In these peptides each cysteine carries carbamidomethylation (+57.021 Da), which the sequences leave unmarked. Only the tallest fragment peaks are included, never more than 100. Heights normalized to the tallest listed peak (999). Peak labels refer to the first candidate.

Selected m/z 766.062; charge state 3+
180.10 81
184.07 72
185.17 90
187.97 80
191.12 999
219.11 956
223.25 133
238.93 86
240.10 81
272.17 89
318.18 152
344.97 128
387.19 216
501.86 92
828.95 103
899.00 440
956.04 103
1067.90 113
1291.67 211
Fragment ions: y(12) = 1291.67 | b(2) +AF = 219.11 | b(3) +V = 318.18 | a(2) = 191.12 | int. ELGS = 387.19
First choice: AFVLM(+15.99)NAELGSEDSLVSELKK
Confidence in the match: 60%
Other contenders: none
Neutral mass: 2295.164 Da

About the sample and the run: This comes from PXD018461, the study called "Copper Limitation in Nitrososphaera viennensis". Species sampled: Nitrososphaera viennensis EN76. Biomass filtered, bead-beating lysis, TRIzol protein extraction, methanol/acetone wash, in-solution Lys-C/trypsin digestion, desalting; 0.5 µg peptides on EASY-Spray C18, label-free DDA HCD on Q Exactive Plus. Sample details: strain: EN76; material: cells; treatment: copper limitation (TETA chelator); time: 13 days; extract: TRIzol protein extract. Protease for the digest: trypsin. The data come from Q Exactive Plus. Charge deconvolution was applied to those fragments whose charge was readable.